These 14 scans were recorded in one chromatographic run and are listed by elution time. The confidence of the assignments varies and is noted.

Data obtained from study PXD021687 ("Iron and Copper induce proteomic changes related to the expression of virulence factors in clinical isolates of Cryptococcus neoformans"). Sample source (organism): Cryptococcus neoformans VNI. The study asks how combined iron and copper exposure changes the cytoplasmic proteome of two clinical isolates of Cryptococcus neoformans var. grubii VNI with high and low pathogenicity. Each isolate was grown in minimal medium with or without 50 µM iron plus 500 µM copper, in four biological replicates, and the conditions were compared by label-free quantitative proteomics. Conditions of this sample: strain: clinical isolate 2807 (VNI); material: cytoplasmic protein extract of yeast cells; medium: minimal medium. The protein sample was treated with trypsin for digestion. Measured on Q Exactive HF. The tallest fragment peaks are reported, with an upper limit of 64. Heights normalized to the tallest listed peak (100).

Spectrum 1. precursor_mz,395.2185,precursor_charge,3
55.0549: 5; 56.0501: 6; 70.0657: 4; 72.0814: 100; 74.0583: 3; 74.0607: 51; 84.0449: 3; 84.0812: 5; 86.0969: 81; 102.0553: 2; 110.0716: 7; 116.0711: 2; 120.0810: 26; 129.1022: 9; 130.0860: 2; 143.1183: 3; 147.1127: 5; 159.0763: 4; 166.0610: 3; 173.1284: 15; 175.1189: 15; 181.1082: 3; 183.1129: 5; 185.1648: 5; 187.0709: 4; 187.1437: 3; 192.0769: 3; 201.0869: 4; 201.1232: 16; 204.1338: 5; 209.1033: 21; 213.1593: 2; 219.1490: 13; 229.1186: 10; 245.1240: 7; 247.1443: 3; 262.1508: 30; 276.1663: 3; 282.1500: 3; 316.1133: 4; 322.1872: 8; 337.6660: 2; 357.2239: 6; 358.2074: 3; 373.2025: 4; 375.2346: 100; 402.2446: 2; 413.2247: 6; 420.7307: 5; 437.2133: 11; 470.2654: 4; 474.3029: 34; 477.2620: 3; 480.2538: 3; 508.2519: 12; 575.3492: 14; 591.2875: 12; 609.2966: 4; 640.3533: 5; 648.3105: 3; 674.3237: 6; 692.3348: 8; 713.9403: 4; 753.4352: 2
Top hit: not identified

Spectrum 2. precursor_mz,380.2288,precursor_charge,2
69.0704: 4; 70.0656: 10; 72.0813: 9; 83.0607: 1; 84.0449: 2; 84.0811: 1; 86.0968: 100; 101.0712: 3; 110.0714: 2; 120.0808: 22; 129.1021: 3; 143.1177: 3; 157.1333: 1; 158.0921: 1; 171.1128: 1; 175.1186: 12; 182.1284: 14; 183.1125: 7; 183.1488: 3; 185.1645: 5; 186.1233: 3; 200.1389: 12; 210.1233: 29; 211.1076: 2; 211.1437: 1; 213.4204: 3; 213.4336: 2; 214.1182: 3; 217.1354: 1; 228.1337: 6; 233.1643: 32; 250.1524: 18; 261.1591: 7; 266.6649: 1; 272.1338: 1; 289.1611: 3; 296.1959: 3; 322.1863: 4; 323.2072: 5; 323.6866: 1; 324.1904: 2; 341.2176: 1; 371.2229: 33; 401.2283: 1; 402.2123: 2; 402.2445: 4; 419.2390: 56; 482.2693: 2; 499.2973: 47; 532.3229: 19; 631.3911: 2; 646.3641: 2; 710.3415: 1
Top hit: unknown

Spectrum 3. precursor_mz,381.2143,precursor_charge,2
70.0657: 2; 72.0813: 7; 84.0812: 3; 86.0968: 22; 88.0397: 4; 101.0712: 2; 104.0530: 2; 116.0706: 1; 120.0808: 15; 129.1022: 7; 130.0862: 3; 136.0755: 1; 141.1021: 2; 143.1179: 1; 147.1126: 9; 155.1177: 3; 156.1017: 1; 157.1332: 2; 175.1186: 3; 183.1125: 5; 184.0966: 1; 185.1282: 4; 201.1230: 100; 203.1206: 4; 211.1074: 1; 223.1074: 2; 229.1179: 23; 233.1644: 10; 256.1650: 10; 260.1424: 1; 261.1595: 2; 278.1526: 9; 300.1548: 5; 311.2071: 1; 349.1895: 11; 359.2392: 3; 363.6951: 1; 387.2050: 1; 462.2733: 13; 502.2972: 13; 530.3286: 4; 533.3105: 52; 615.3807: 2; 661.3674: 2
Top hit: DLALAMK
Confidence: 0.85
Error: -1.7 ppm
Backbone bonds with an ion: 5 of 6
From protein: Isocitrate dehydrogenase [NADP] (CNAG_03920, J9VP27)
Location: 415-421
Taxon: Cryptococcus neoformans
Matched peaks:
mz,ion
84.0812,imm K-NH3
86.0968,imm L/I
88.0397,a1
104.0530,imm M
129.1022,y1-H2O
130.0862,y1-NH3
147.1126,y1
157.1332,internal-LA-CO
185.1282,internal-LA
201.1230,a2
211.1074,b2-H2O
229.1179,b2
256.1650,internal-ALA
260.1424,y2-H2O
278.1526,y2
300.1548,b3
349.1895,y3
387.2050,internal-ALAM
462.2733,y4
533.3105,y5

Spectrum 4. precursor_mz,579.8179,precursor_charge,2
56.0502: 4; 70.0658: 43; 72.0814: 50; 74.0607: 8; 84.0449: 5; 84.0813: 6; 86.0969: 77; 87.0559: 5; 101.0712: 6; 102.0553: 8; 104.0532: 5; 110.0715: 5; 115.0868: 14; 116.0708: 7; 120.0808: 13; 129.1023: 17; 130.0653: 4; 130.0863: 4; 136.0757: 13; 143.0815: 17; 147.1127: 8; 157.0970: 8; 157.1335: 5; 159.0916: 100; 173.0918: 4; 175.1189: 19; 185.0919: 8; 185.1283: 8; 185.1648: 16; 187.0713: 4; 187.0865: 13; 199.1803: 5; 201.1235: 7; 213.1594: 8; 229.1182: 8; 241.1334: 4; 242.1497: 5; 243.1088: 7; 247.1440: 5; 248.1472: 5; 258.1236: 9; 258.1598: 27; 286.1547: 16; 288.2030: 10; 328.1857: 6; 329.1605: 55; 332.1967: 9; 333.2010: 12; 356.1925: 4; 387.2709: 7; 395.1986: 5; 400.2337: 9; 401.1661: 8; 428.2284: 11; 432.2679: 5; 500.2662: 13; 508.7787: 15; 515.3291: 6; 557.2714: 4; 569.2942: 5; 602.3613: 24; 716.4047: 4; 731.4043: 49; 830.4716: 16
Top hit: unknown

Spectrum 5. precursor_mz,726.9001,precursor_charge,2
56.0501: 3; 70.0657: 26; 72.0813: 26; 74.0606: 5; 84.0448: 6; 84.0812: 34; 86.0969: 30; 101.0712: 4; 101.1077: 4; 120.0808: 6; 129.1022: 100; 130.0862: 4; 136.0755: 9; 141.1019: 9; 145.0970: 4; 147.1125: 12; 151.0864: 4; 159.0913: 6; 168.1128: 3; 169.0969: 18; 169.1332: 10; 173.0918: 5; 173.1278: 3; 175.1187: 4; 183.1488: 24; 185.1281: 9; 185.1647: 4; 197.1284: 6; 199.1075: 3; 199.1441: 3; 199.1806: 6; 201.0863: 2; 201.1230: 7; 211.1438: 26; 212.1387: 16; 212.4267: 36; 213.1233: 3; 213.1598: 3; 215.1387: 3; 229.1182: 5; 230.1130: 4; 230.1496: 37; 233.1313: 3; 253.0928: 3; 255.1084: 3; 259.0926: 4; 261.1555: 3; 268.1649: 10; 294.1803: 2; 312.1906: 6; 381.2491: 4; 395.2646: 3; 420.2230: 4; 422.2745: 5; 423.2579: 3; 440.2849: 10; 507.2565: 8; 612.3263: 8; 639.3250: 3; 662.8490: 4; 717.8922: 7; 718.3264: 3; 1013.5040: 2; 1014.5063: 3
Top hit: KTPIPAYYVSWK
Confidence: 0.65
Matched peaks:
mz,ion
70.0657,imm P
72.0813,imm V
74.0606,imm T
84.0812,imm K-NH3
86.0969,imm L/I
101.1077,a1
129.1022,y1-H2O
130.0862,y1-NH3
136.0755,imm Y
147.1125,y1
159.0913,imm W
212.1387,b2-H2O
213.1233,b2-NH3
230.1496,b2
294.1803,internal-TPI-H2O
312.1906,internal-TPI
420.2230,y3
422.2745,b4-H2O
423.2579,b4-NH3
440.2849,b4
507.2565,y8^2+
612.3263,y10^2+
662.8490,y11^2+
717.8922,parent-H2O^2+
1013.5040,y8
1014.5063,y8 isotope

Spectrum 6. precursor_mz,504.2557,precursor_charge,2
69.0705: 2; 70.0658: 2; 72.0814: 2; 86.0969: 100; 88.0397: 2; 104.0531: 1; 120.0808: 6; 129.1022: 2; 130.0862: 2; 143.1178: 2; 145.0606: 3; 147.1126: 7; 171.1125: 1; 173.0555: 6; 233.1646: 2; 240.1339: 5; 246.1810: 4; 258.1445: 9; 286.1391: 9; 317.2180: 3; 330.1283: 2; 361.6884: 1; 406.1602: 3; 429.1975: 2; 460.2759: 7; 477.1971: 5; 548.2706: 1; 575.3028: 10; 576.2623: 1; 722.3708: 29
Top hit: unassigned

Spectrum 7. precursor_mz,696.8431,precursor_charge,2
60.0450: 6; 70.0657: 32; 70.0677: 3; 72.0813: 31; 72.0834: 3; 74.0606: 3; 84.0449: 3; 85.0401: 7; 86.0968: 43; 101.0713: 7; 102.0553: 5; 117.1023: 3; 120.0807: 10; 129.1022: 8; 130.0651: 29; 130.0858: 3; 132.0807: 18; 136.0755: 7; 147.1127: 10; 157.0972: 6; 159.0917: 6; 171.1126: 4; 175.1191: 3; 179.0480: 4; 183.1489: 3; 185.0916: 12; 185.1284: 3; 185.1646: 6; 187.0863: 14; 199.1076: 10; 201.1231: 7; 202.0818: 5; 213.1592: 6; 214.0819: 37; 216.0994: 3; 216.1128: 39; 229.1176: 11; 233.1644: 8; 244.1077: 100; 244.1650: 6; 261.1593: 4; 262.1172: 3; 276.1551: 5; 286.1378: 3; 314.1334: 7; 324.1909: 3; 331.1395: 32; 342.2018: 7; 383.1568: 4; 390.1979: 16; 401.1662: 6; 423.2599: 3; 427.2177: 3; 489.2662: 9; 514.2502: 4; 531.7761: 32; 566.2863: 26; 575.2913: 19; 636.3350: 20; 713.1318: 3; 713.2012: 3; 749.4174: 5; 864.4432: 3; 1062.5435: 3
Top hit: unidentified

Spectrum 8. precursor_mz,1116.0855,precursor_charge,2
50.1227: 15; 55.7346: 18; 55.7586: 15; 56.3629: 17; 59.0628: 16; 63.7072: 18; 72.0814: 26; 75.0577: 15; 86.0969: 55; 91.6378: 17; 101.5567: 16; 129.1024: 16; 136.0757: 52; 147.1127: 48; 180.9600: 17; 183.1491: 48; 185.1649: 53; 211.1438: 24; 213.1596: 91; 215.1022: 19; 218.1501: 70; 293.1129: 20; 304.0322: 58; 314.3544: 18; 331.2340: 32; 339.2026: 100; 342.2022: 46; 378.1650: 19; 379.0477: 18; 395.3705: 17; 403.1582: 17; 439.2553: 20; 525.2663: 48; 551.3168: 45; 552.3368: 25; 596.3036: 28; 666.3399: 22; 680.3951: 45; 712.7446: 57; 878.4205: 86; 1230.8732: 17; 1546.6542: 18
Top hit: not identified

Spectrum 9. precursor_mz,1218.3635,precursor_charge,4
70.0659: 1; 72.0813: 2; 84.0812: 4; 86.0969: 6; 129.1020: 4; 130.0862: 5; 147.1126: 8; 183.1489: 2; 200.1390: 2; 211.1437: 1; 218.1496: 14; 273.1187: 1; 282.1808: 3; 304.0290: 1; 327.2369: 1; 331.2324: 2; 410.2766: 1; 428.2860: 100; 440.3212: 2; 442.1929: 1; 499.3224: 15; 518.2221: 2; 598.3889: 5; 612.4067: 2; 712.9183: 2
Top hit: no confident match

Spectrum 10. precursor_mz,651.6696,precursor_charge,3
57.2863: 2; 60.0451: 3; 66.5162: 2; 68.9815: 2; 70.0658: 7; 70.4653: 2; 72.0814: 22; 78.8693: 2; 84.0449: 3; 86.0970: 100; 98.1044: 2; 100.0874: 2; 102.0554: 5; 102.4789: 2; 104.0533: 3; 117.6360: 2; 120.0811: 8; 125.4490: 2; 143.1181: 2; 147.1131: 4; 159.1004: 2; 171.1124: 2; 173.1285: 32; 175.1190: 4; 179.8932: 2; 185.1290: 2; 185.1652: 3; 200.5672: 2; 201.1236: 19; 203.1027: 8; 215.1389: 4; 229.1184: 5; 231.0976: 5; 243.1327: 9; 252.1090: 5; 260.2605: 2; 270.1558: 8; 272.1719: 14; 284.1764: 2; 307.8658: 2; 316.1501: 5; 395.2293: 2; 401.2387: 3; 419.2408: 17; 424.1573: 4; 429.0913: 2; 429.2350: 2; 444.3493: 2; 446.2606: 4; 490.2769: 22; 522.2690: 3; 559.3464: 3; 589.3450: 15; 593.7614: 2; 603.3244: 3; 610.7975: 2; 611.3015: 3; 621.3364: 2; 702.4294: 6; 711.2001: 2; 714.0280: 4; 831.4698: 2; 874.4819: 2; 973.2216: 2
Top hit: unidentified

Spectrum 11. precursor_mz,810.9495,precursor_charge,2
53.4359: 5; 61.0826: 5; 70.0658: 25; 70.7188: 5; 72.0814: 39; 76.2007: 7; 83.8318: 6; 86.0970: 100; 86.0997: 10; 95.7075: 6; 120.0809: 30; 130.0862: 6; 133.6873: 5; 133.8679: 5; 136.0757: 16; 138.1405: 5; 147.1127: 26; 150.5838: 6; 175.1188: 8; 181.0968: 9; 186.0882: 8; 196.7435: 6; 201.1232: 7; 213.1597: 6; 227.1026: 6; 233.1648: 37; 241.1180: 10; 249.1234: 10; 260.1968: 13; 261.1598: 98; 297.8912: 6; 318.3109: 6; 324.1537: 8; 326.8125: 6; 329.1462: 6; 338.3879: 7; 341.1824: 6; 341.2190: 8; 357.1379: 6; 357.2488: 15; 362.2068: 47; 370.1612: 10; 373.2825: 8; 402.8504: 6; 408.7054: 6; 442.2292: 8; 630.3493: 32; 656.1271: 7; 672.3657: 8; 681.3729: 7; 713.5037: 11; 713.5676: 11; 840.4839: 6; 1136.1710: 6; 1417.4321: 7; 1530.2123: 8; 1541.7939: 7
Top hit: not identified

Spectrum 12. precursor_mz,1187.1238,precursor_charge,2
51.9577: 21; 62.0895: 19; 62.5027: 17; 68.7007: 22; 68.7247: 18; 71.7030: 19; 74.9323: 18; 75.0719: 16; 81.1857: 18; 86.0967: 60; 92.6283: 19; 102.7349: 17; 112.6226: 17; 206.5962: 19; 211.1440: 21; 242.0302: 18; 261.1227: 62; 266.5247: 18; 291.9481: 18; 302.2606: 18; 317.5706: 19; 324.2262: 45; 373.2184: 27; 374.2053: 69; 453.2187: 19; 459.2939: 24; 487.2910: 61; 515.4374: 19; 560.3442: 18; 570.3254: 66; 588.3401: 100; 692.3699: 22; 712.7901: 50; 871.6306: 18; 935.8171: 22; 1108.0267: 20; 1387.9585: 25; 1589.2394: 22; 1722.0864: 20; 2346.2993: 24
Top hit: unassigned

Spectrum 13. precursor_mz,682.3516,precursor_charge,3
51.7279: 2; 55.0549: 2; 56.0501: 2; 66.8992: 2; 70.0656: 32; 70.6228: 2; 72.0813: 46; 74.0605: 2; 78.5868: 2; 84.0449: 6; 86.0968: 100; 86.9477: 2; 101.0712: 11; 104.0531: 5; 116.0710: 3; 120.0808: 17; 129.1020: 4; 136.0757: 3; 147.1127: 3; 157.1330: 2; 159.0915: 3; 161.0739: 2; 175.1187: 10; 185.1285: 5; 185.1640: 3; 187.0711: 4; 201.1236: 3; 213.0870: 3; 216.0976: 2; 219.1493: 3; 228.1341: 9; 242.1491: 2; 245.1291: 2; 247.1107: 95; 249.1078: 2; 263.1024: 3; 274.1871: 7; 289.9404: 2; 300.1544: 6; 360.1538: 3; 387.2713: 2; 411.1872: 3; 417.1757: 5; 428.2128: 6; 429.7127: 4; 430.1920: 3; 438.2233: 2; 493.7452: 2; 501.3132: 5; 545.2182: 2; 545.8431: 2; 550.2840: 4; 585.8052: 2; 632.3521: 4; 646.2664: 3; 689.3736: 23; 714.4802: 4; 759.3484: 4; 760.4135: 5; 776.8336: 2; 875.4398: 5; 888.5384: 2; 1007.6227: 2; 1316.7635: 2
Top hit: unassigned

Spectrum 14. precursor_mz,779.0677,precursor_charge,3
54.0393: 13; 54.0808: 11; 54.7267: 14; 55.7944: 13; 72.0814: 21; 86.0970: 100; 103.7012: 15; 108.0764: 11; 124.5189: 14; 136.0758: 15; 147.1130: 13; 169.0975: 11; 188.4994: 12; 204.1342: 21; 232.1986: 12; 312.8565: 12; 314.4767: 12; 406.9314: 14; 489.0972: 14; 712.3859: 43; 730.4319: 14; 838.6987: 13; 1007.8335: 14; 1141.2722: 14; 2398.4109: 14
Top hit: unidentified